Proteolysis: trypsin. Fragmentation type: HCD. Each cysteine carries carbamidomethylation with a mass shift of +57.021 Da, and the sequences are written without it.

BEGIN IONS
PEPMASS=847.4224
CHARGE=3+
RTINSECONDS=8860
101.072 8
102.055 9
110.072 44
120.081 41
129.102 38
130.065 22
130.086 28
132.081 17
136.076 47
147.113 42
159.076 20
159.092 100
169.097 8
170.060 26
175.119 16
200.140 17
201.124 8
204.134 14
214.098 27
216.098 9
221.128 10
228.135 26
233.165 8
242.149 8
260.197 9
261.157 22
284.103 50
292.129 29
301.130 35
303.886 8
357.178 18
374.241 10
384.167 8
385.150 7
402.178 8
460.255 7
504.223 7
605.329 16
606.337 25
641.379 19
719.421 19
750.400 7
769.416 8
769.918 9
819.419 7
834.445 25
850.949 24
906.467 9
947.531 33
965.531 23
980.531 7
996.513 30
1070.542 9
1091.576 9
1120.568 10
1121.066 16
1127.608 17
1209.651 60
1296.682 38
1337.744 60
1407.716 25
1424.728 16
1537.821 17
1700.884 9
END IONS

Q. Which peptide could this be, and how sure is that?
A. WNTFYQYLQSPFSKFDDLLK
Estimated probability: 99%
Other candidates: n/a

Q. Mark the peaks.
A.
101.07 → imm(Q)
120.08 → imm(F)
129.10 → y1-H2O
130.09 → y1-NH3
136.08 → imm(Y)
147.11 → y1
159.09 → imm(W)
216.10 → int. NT
242.15 → int. LQ
260.20 → y2
284.10 → b2-NH3
292.13 → int. YQ
301.13 → b2
384.17 → b3-H2O
385.15 → b3-NH3
402.18 → b3
460.26 → int. PFSK
605.33 → y10²⁺
750.40 → y6
769.42 → y13²⁺
769.92 → y13²⁺ iso1
850.95 → y14²⁺
906.47 → y15-NH3²⁺
965.53 → y8
996.51 → y16²⁺
1120.57 → y18²⁺
1121.07 → y18²⁺ iso1
1209.65 → y10
1296.68 → y11
1407.72 → y12-NH3
1537.82 → y13
1700.88 → y14

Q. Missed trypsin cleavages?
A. 1 (after K14).